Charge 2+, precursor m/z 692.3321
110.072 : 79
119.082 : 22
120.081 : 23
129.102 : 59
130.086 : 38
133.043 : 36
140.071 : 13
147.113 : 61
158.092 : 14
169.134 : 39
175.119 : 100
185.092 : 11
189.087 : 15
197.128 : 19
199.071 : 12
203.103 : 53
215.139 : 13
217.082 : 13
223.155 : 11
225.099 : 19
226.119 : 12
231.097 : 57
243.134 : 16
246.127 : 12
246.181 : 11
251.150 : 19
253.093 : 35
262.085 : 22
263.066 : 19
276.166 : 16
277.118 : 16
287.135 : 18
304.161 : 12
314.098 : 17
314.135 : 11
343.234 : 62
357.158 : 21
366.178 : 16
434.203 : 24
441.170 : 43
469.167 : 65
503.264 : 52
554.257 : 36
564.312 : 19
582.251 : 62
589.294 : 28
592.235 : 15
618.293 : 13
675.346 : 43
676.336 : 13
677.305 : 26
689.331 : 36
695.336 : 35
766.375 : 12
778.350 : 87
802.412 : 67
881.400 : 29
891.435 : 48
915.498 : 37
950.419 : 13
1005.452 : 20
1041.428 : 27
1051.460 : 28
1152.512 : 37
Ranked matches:
1. SEDHLIADC(cam)PVK	firm, 99%
Formula: C58H94N16O21S
Theoretical neutral mass: 1382.6500 Da
Cleavages seen: 9 of 11
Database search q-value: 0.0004
Stretches of unproven order: S1-E2, D3-H4
Ions assigned: 147.11: y1+ | 246.18: y2+ | 343.23: y3+ | 503.26: y4+ | 618.29: y5+ | 689.33: y6+ | 802.41: y7+ | 915.50: y8+ | 217.08: b2+ | 469.17: b4+ | 582.25: b5+ | 695.34: b6+ | 766.38: b7+ | 881.40: b8+ | 1041.43: b9+ | 129.10: y1-H2O+ | 130.09: y1-NH3+ | 199.07: b2-H2O+ | 314.10: b3-H2O+ | 189.09: a2+ | 441.17: a4+ | 554.26: a5+ | 357.16: int C(cam)PV | 366.18: int DHL | 110.07: imm. H | 133.04: imm. C(cam)

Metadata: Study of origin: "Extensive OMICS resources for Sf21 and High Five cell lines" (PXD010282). Species in the dataset: Spodoptera frugiperda and Trichoplusia ni. Experimental condition: strain: Sf21; material: cells; extract: tryptic peptides, high pH reversed-phase prefractionated; method: MaxQuant Andromeda peak list, HCD FTMS. Digestion protease: trypsin. Note that fragments of known charge are reported as if singly charged.